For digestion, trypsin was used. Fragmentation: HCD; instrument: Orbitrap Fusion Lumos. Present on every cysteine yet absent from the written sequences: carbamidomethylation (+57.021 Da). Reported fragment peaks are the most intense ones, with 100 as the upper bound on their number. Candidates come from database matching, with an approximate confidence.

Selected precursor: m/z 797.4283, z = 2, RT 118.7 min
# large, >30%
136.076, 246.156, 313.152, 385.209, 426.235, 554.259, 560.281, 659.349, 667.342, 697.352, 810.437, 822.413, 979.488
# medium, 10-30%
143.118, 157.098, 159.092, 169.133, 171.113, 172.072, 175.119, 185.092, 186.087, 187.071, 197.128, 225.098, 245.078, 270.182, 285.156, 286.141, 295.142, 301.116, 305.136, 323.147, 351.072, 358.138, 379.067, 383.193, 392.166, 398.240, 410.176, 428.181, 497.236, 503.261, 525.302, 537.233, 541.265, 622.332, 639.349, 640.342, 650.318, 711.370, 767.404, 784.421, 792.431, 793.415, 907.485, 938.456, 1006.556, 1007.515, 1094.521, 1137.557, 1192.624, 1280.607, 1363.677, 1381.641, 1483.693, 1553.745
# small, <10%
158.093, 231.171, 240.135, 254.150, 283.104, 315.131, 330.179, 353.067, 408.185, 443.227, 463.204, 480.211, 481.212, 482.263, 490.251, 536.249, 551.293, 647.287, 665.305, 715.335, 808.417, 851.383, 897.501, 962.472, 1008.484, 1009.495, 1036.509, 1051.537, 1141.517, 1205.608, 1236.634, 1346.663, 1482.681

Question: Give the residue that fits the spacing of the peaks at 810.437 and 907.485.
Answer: Spacing 97.048 -> proline (P), residue mass 97.053.

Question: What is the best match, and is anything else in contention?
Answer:
1. VGLDPSQLPVGENGIV, probability 99%

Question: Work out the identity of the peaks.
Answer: 157.098 (b2), 231.171 (y2), 270.182 (b3), 385.209 (b4), 482.263 (b5), 697.352 (b7), 784.421 (y8), 792.431 (b8-H2O), 793.415 (b8-NH3), 810.437 (b8), 897.501 (y9), 907.485 (b9), 1006.556 (b10), 1192.624 (b12), 1346.663 (b14-NH3), 1363.677 (b14)

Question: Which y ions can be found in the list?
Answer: y2, y8 and y9.

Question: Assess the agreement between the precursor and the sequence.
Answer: Referenced to the computed m/z of 797.4278, the error is +0.7 ppm.